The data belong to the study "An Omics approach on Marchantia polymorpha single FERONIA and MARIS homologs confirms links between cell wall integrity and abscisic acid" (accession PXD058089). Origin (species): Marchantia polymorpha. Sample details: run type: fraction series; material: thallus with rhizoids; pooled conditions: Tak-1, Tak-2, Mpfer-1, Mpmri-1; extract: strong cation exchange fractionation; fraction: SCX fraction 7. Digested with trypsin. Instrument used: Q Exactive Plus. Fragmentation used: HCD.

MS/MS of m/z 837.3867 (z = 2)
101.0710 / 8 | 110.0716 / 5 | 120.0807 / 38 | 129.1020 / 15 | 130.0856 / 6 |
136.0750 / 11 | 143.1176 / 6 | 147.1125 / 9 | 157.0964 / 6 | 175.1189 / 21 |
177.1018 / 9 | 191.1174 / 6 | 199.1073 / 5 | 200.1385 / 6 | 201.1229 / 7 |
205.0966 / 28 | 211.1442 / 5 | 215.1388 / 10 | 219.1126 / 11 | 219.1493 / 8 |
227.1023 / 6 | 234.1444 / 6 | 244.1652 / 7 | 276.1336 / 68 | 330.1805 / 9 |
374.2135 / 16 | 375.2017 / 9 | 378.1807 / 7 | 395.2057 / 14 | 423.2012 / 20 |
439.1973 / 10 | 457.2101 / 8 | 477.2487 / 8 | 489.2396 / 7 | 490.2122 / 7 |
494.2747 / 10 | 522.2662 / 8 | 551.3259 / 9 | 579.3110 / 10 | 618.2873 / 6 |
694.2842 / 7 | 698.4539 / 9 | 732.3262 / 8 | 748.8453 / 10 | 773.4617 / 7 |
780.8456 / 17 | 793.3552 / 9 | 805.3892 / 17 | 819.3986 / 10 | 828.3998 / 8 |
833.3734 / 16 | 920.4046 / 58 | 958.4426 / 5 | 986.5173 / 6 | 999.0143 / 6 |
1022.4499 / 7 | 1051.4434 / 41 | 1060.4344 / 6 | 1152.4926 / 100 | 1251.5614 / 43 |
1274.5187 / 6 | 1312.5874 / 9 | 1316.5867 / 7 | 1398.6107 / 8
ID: GFAFVTMSTNEDAQR - very strong, 99%
PTMs: none
Molecular formula: C71H108N20O25S
Calculated monoisotopic mass: 1672.7515 Da
Cleavages seen: 12 of 14
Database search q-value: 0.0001
Protein's organism: Marchantia polymorpha
Stretches of unproven order: G1-F2, A13-Q14
Assignments:
101.0710	Imm-Q
120.0807	Imm-F
175.1189	y1
177.1018	a2
191.1174	internal-FA-CO
201.1229	internal-VT
205.0966	b2
219.1126	internal-FA
276.1336	b3
374.2135	y3
395.2057	a4
423.2012	b4
489.2396	y4
494.2747	a5
522.2662	b5
618.2873	y5
732.3262	y6
833.3734	y7
920.4046	y8
1051.4434	y9
1152.4926	y10
1251.5614	y11